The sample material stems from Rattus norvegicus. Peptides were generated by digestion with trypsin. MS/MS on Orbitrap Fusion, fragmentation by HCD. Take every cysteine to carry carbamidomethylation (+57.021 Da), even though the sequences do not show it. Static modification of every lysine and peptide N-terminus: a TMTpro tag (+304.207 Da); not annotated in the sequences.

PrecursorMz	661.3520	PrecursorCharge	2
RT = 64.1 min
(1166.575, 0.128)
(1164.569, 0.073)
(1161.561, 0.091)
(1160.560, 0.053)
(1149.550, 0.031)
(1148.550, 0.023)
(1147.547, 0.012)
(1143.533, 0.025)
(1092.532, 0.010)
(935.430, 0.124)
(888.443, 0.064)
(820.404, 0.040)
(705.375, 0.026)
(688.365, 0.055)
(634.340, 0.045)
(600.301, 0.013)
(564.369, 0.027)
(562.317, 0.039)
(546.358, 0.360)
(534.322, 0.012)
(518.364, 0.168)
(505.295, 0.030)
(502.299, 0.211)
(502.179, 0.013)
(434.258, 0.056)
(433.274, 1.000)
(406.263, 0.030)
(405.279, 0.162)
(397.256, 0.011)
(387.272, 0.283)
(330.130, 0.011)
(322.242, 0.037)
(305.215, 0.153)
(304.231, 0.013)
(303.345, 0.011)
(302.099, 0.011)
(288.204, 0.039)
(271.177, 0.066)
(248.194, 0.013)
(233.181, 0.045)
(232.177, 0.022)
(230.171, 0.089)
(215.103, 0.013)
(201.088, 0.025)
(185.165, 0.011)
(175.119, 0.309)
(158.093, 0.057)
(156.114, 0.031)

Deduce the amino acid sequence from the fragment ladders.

Precursor m/z 661.3520 at 2+ works out to 1320.689 Da neutral mass.

The y series is read from the C-terminus and starts from water plus a proton (19.018):
y1 175.119: +156.101 = R
y2 288.204: +113.085 = L/I
y3 387.272: +99.068 = V
y4 502.299: +115.027 = D
y? 688.365: +186.066 = a gap that fits W, or A + D, or E + G (order open)
y? 888.443: +200.078 = a gap that fits A + E (order open)
End of the y ladder to MH+: 433.25 = E with the terminal +304.21

Reading from the N-terminal end, the b series starts at a proton (1.007):
b1 434.258: +433.251 = E with the terminal +304.21
b2 505.295: +71.037 = A
b3 634.340: +129.045 = E
b4 705.375: +71.035 = A
b5 820.404: +115.029 = D
b6 935.430: +115.026 = D
MH+ minus water minus the last b ion: 368.26 = a gap (residues unknown)

EAEADDVLR is the matched peptide, and its calculated mass is 1320.685 Da. The steps do not tell L from I, so the letters chosen there are not shown by the ladders.

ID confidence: confident, 99%
Peak annotations:
ion	m/z
y_1-NH3	158.093
y_1	175.119
y_2-NH3	271.177
y_2	288.204
ADD internal	302.099
intact tag	305.215
DDV internal	330.130
y_3	387.272
a_1	406.263
b_1	434.258
y_4	502.299
b_2	505.295
y_5-NH3	600.301
b_3	634.340
y_6	688.365
b_4	705.375
b_5	820.404
y_8	888.443
b_6	935.430